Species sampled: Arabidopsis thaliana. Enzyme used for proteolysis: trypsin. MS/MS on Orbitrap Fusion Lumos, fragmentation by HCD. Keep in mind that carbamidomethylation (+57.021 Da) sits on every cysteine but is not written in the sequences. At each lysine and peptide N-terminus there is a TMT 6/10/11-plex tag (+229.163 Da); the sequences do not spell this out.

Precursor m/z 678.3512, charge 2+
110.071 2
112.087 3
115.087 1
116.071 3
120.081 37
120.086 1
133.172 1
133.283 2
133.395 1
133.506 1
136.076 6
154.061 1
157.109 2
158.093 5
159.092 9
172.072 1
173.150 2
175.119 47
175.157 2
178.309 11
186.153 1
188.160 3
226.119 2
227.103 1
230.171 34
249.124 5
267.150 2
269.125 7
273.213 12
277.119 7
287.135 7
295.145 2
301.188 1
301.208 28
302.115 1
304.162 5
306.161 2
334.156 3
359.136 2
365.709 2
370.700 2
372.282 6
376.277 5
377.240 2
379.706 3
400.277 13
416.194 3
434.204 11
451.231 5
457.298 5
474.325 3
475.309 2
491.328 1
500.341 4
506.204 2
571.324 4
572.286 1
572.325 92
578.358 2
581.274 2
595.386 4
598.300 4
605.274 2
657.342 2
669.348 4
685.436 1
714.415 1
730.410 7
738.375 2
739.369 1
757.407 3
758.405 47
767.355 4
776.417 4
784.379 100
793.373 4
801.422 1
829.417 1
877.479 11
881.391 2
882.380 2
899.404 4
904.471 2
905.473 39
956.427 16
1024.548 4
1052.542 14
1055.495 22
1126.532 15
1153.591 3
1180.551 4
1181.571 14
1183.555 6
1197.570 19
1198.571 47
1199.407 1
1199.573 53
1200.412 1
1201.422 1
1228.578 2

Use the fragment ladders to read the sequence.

The precursor sits at m/z 678.3512 with charge 2+, so the neutral mass is 1354.688 Da.

y ions read from the C-terminal end; the starting point is water plus a proton (19.018):
y1 175.119: +156.101 = R
y2 304.162: +129.043 = E
y3 451.231: +147.069 = F
y4 598.300: +147.069 = F
y5 784.379: +186.079 = W
y6 899.404: +115.025 = D
y7 956.427: +57.023 = G
y8 1055.495: +99.068 = V
From the end of the y ladder to the whole peptide (MH+): 300.20 = A with the terminal +229.16

b ladder, starting at 1.007 for a proton, read from the N-terminus:
b1 301.208: +300.201 = A with the terminal +229.16
b2 400.277: +99.069 = V
b3 457.298: +57.021 = G
b4 572.325: +115.027 = D
b5 758.405: +186.080 = W
b6 905.473: +147.068 = F
b7 1052.542: +147.069 = F
Delta (MH+ - H2O - last b): 285.14 = a gap consistent with E + R, or V + W

Spectrum assigned to AVGDWFFER (calc. 1354.687 Da).

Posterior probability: 0.99
Explained peaks:
112.09: imm. R-NH3
120.08: imm. F
157.11: y1-H2O
158.09: y1-NH3
159.09: imm. W
175.12: y1
230.17: cleaved tag
249.12: int(FE-CO)
267.15: int(FF-CO)
273.21: a1
277.12: int(FE)
287.14: y2-NH3
295.15: int(FF)
301.21: b1
302.12: int(DW)
304.16: y2
306.16: int(WF-CO)
334.16: int(WF)
359.14: int(GDW)
372.28: a2
400.28: b2
434.20: y3-NH3
451.23: y3
457.30: b3
506.20: int(GDWF)
572.33: b4
581.27: y4-NH3
598.30: y4
669.35: prec-H2O(2+)
730.41: a5
758.41: b5
767.36: y5-NH3
784.38: y5
877.48: a6
881.39: y6-H2O
882.38: y6-NH3
899.40: y6
905.47: b6
956.43: y7
1024.55: a7
1052.54: b7
1055.50: y8